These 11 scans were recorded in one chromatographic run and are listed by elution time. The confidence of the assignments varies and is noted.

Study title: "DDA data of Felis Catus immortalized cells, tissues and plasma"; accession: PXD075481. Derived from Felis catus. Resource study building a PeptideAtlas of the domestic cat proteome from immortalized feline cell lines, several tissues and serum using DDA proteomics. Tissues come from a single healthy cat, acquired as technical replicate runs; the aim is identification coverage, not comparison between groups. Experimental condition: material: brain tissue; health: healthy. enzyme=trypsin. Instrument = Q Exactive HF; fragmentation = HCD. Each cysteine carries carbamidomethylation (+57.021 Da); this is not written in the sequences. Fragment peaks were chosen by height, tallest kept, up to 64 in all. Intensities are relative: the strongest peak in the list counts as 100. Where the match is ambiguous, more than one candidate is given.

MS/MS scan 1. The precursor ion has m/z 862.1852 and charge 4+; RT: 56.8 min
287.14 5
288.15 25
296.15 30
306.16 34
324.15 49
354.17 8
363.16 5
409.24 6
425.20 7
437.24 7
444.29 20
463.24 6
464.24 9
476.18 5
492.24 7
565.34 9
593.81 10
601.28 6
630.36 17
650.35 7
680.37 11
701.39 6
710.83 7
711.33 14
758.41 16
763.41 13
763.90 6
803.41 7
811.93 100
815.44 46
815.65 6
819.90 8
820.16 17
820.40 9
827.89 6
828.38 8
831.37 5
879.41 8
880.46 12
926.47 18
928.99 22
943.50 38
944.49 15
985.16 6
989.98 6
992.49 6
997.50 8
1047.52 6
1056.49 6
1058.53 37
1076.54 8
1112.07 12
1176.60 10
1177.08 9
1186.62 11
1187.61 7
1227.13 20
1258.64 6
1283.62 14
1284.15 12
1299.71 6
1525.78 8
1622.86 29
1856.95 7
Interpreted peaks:
y_4 444.29
y_6 630.36
y_7 701.39
y_8 758.41
y_9 815.44
y_10 943.50
y_11 1058.53
y_12 1186.62
y_12++ 593.81
y_13 1299.71
y_13++ 650.35
y_15 1525.78
y_15++ 763.41
y_16 1622.86
y_16++ 811.93
y_17++ 880.46
y_18 1856.95
y_18++ 928.99
y_19++ 997.50
y_21++ 1076.54
y_22++ 1112.07
y_23++ 1176.60
y_24++ 1227.13
y_29+++ 985.16
b_3 306.16
b_4 492.24
b_8 879.41
b_9 992.49
y_10-NH3 926.47
y_10-H2O++ 463.24
y_16-NH3++ 803.41
b_3-H2O 288.15
a_4 464.24
SAQ internal 287.14
HW-CO internal 296.15
HW internal 324.15
HWT internal 425.20
PPEI internal 437.24
PPEIKD internal 680.37
Possible sequences:
#1 APHWTSAQLTEASAHPHPPEIKDQGGAGEGLVR isolated at M+1	99%
Theoretical neutral mass: 3443.6971 Da
Backbone bonds with an ion: 21 of 32
Source protein: Microtubule-associated protein (MAP2, A0ABI7YUH5)
Protein's organism: Felis catus

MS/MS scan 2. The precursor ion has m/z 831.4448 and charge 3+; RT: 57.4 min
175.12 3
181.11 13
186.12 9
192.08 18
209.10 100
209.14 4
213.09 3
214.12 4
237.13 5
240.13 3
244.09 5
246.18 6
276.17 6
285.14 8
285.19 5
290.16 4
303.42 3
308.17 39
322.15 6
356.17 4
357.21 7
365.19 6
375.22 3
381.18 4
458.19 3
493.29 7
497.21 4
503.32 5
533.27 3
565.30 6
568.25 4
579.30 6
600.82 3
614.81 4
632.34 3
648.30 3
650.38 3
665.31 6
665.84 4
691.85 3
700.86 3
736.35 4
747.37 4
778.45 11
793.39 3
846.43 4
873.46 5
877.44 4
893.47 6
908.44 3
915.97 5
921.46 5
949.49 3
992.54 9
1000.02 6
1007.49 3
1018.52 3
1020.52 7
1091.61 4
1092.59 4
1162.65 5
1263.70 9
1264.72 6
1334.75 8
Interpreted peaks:
y_2 246.18
y_3 375.22
y_4 503.32
y_5 650.38
y_7 778.45
y_8 893.47
y_9 992.54
y_10 1091.61
y_11 1162.65
y_12 1263.70
y_13 1334.75
y_17++ 915.97
y_19++ 1000.02
y_21++ 1092.59
b_2 209.10
b_3 308.17
b_4 365.19
b_5 493.29
b_9 873.46
b_10 1020.52
b_11++ 579.30
b_12++ 614.81
b_14++ 700.86
b_19++ 921.46
y_3-H2O 357.21
b_3-H2O 290.16
b_14-H2O++ 691.85
b_18-NH3++ 877.44
a_2 181.11
GK internal 186.12
HV-CO internal 209.14
PD internal 213.09
HV internal 237.13
DGA internal 244.09
FK internal 276.17
FH internal 285.14
VGK internal 285.19
FHA internal 356.17
PAPD internal 381.18
PDFH internal 497.21
PDFHA internal 568.25
Possible sequences:
#1 AHVGKPAPDFHATAVVDGAFKEVK isolated at M+1	99%
Theoretical neutral mass: 2490.3019 Da
Backbone bonds with an ion: 18 of 23
Source protein: Peroxiredoxin-2 (PRDX2, A0ABI8ARQ5)
Protein's organism: Felis catus

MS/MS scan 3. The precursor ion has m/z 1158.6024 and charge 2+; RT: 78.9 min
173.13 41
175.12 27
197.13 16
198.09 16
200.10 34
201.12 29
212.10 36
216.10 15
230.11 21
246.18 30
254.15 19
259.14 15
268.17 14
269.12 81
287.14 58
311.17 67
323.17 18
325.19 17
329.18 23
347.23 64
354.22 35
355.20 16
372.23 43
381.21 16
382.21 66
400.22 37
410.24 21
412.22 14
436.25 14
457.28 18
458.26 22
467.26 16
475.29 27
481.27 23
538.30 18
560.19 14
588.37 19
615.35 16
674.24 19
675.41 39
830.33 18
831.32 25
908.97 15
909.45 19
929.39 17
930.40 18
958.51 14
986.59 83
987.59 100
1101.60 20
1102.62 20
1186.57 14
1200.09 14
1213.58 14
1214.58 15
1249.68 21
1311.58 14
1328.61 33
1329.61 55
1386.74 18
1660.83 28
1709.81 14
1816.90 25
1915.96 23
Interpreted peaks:
y_2 246.18
y_3 347.23
y_4 475.29
y_5 588.37
y_6 675.41
y_9 986.59
y_10 1101.60
y_14 1660.83
y_16 1816.90
y_17 1915.96
b_3 200.10
b_4 287.14
b_5 400.22
b_12 1214.58
b_13 1329.61
y_4-H2O 457.28
y_4-NH3 458.26
b_4-H2O 269.12
b_5-H2O 382.21
b_6-H2O 481.27
b_7-H2O 538.30
b_13-H2O 1311.58
b_17-H2O 1709.81
a_4 259.14
a_5 372.23
a_12 1186.57
SI-CO internal 173.13
GAS-H2O internal 198.09
SI internal 201.12
QT-H2O internal 212.10
GAS internal 216.10
QT internal 230.11
SLQ-H2O internal 311.17
SLQ internal 329.18
N[+0.9840]CHF internal 560.19
y_9 13C 987.59
Possible sequences:
#1 AGASIVGVN[+0.9840]CHFDPTISLQTVK isolated at M+1	90%
Theoretical neutral mass: 2314.1627 Da
Backbone bonds with an ion: 12 of 21
Source protein: Betaine--homocysteine S-methyltransferase 1 (BHMT, A0ABI7YFE4)
Protein's organism: Felis catus

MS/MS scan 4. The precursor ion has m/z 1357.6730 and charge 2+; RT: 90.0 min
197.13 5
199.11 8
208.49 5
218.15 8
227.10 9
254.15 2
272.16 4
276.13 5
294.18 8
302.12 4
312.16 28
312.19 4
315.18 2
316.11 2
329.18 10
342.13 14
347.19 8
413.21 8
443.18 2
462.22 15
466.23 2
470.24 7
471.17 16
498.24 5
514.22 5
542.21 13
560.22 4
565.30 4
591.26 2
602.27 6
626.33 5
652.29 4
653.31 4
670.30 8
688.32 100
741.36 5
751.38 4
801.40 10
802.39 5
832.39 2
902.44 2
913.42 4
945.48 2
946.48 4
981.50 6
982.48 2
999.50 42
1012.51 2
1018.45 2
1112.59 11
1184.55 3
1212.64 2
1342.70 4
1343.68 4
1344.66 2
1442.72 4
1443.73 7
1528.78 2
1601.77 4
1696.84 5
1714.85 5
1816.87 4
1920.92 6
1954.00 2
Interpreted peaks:
y_2 218.15
y_3 347.19
y_4 462.22
y_5 591.26
y_6 688.32
y_7 801.40
y_8 902.44
y_9 999.50
y_10 1112.59
y_12 1342.70
y_14 1528.78
b_3 272.16
b_9 1012.51
b_11 1184.55
y_3-H2O 329.18
y_6-H2O 670.30
y_9-H2O 981.50
y_9-NH3 982.48
b_3-H2O 254.15
b_6-H2O 565.30
b_7-H2O 751.38
b_16-NH3 1696.84
PV internal 197.13
TP internal 199.11
PE internal 227.10
LPT-H2O internal 294.18
DW internal 302.12
PVD internal 312.16
LPT internal 312.19
WK internal 315.18
DEA internal 316.11
PED internal 342.13
TPVD internal 413.21
PEDE internal 471.17
PVDW internal 498.24
PEDEA internal 542.21
PVDWKD internal 741.36
Possible sequences:
#1 VATPVDWKDGDSVMVLPTIPEDEAK isolated at M+2	99%
Theoretical neutral mass: 2711.3364 Da
Backbone bonds with an ion: 13 of 24
Source protein: Peroxiredoxin-6 (PRDX6, A0ABI7WE97)
Protein's organism: Felis catus

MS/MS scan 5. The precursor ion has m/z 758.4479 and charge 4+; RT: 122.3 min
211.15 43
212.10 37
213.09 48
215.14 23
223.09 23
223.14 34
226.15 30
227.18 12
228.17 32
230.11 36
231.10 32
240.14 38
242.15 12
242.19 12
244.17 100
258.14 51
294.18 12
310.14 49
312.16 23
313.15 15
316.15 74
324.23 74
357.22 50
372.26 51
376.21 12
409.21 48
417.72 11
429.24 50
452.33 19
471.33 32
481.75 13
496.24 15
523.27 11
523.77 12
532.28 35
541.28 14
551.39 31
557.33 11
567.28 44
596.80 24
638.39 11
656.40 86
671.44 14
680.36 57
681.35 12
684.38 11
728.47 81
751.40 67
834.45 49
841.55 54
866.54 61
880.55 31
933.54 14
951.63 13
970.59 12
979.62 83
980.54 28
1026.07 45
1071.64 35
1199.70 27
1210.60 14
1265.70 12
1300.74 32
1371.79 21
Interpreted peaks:
y_2 244.17
y_3 372.26
y_4 471.33
y_6 671.44
y_7 728.47
y_8 841.55
y_9 970.59
y_10 1071.64
y_11 1199.70
y_12 1300.74
y_13 1371.79
y_20++ 1026.07
y_20+++ 684.38
b_3 316.15
b_4 429.24
b_5 557.33
b_6 656.40
b_8 866.54
b_9 979.62
y_2-H2O 226.15
b_6-H2O 638.39
a_9 951.63
PL internal 211.15
TQ-H2O internal 212.10
PD internal 213.09
IL internal 227.18
KV internal 228.17
TQ internal 230.11
TE internal 231.10
VSA-H2O internal 240.14
LK internal 242.19
VSA internal 258.14
PPD internal 310.14
PDV internal 312.16
PLL internal 324.23
ALAT internal 357.22
PPDV internal 409.21
PPDVS internal 496.24
PPDVSA internal 567.28
Possible sequences:
#1 SDILKVPLLPPDVSALATQTEIGSIVKPK isolated at M+1	99%
Theoretical neutral mass: 3028.7424 Da
Backbone bonds with an ion: 17 of 28
Source protein: Reticulon (RTN4, A0ABI7VS56)
Protein's organism: Felis catus

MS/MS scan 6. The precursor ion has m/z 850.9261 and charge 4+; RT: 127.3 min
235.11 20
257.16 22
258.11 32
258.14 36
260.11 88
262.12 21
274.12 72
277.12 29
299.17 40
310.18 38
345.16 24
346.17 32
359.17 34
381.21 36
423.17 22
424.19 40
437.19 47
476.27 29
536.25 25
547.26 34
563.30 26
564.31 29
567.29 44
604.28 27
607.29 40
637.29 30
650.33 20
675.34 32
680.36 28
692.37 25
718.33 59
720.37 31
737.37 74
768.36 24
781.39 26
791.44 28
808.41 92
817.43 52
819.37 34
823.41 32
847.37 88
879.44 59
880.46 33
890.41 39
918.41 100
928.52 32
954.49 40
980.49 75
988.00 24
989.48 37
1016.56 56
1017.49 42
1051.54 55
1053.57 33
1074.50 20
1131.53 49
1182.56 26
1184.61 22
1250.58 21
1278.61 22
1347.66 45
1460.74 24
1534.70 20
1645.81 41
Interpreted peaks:
y_2 310.18
y_3 381.21
y_4 567.29
y_5 680.36
y_6 817.43
y_7 954.49
y_8 1053.57
y_9 1184.61
y_10 1347.66
y_11 1460.74
y_13 1645.81
y_13++ 823.41
b_4 547.26
b_5 604.28
b_6 718.33
b_7 847.37
b_7++ 424.19
b_8 918.41
b_9 1017.49
b_10 1074.50
b_11 1131.53
b_12 1278.61
a_7 819.37
a_8 890.41
a_9 989.48
GGF internal 262.12
QIG internal 299.17
QLYM internal 536.25
Possible sequences:
#1 FRQDGNEAVGGFFSQIGQLYMVHHLWAYK isolated at M+2	70%
#2 FRQDGNEAVGGFFSQ[+0.9840]IGQLYMVHHLWAYK isolated at M+1	20%
#3 FRQDGNEAVGGFFSQIGQ[+0.9840]LYMVHHLWAYK isolated at M+1	5%
The extra dalton could be deamidation or an isotope peak.
Source protein: NIPSNAP domain-containing protein (NIPSNAP2, A0ABI7XNY6)
Protein's organism: Felis catus

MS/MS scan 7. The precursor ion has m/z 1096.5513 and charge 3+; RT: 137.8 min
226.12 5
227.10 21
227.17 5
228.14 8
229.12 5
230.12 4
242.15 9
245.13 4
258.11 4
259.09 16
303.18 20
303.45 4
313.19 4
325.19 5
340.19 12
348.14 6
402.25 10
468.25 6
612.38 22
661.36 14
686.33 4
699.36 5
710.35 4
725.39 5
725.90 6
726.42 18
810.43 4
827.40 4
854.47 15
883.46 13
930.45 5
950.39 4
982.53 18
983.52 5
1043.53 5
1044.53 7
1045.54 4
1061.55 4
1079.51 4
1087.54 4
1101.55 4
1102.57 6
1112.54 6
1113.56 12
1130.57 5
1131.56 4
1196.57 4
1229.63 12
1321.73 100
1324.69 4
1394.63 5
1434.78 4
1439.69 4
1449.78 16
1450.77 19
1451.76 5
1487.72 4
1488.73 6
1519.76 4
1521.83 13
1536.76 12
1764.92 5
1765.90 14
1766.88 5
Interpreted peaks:
y_2 303.18
y_3 402.25
y_5 612.38
y_6 726.42
y_7 854.47
y_8 982.53
y_11 1321.73
y_11++ 661.36
y_12 1434.78
y_13 1521.83
b_6 699.36
b_9 930.45
b_10 1043.53
b_11 1130.57
b_12 1229.63
b_14 1487.72
b_3-NH3 340.19
b_11-H2O 1112.54
b_11-NH3 1113.56
b_20-H2O++ 1087.54
a_11 1102.57
PE internal 227.10
LD internal 229.12
EE internal 259.09
NPL internal 325.19
PELQ internal 468.25
b_10 13C 1044.53
b_14 13C 1488.73
Possible sequences:
#1 KLDLDNSGSLSVEEFMSLPELQQNPLVQR isolated at M+1	80%

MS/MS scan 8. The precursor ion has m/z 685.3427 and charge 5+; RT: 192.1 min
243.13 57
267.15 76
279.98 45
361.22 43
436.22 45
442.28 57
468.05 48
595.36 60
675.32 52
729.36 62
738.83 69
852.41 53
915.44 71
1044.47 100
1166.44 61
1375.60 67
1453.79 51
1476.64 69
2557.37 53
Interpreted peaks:
y_3 361.22
y_7 729.36
y_9 915.44
y_10 1044.47
y_13 1375.60
y_14 1476.64
y_14++ 738.83
y_16++ 852.41
IE internal 243.13
Possible sequences:
#1 GVIESVVTIEDDFITVVQTTTEEGESGSHSVR isolated at M+2	60%

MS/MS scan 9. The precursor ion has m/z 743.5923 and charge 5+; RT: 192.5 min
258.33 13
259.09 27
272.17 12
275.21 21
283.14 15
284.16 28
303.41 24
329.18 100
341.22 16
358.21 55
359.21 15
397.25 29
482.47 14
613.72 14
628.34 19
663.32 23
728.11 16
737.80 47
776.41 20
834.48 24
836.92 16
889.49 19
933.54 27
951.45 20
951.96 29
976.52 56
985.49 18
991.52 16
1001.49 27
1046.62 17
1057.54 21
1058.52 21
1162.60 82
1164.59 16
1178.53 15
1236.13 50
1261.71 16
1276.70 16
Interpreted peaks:
y_2 275.21
y_5 663.32
y_6 776.41
y_7 889.49
y_8 976.52
y_9 1162.60
y_13++ 836.92
y_15++ 951.45
y_17++ 1057.54
y_20++ 1236.13
b_3 329.18
b_9 1001.49
EE internal 259.09
NII internal 341.22
PFI internal 358.21
y_15++ 13C 951.96
Possible sequences:
#1 TNIIN[+0.9840]SVEELKPFILVNDMEHLWSLLNNCKK isolated at M+1	45%
#2 TNIINSVEELKPFILVNDMEHLWSLLNNCKK isolated at M+2	40%
The extra dalton could be deamidation or an isotope peak.
Source protein: Sugar phosphate phosphatase (ARMT1, A0ABI7Y3S6)
Protein's organism: Felis catus

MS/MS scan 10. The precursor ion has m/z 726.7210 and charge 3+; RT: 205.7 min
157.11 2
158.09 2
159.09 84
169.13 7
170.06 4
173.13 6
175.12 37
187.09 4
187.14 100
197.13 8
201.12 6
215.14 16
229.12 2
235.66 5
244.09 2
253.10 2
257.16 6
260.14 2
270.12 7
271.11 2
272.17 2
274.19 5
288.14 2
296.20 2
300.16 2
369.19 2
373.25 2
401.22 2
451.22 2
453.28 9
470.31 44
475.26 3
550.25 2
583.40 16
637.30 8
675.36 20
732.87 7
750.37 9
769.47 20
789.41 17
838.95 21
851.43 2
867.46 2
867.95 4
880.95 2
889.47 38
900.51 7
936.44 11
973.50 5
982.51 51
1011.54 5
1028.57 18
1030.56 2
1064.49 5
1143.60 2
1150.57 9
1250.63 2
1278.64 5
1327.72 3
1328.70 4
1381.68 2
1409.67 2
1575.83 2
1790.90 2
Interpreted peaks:
y_1 175.12
y_2 274.19
y_3 373.25
y_4 470.31
y_4++ 235.66
y_5 583.40
y_6 769.47
y_7 900.51
y_8 1028.57
y_9 1143.60
y_11 1327.72
y_12++ 732.87
y_13++ 789.41
y_14++ 838.95
y_15++ 889.47
y_16++ 982.51
b_2 215.14
b_3 401.22
b_7 851.43
b_10 1150.57
b_11 1278.64
b_12 1409.67
y_1-H2O 157.11
y_1-NH3 158.09
y_2-NH3 257.16
y_4-NH3 453.28
y_8-NH3 1011.54
y_15-NH3++ 880.95
y_16-H2O++ 973.50
b_2-H2O 197.13
a_2 187.14
a_12 1381.68
TV-CO internal 173.13
TV internal 201.12
ID internal 229.12
DQ internal 244.09
WT-CO internal 260.14
WT-H2O internal 270.12
WT internal 288.14
PVV internal 296.20
TVLD[+21.9819] internal 451.22
imm(W) 159.09
Possible sequences:
#1 TLWTVLDAIDQMWLPVVR + a sodium ion in place of a proton (+21.982 Da) (site open)	90%
Source protein: Phosphoglycerate mutase (PGAM1, A0ABI7Y6N8)
Protein's organism: Felis catus

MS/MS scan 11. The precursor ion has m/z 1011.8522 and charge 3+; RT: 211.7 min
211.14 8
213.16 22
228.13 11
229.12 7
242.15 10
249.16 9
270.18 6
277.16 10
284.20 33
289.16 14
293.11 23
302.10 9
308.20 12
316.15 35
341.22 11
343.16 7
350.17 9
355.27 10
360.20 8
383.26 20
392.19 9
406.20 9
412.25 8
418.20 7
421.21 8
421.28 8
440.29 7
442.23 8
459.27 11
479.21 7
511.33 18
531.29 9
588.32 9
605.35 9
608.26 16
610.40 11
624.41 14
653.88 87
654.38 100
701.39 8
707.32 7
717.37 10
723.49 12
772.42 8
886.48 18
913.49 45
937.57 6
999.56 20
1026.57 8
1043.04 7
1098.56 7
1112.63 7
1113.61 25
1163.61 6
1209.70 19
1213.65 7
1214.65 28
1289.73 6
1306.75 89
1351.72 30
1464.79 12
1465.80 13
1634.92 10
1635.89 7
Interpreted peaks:
y_2 289.16
y_3 418.20
y_4 531.29
y_5 717.37
y_7 913.49
y_8 1026.57
y_9 1113.61
y_10 1214.65
y_11 1351.72
y_12 1464.79
y_14 1634.92
y_18++ 1043.04
y_20++ 1163.61
b_3 316.15
b_4 479.21
b_5 608.26
b_6 707.32
y_19-NH3++ 1098.56
GLL internal 284.20
VIQ internal 341.22
LYE internal 406.20
y_12 13C 1465.80
Possible sequences:
#1 SDLYEVIQSTFDGLLHTSLPVWLENR isolated at M+1	85%
Theoretical neutral mass: 3031.5291 Da
Backbone bonds with an ion: 16 of 25
Source protein: Trifunctional purine biosynthetic protein adenosine-3 (GART, A0ABI7YY15)
Protein's organism: Felis catus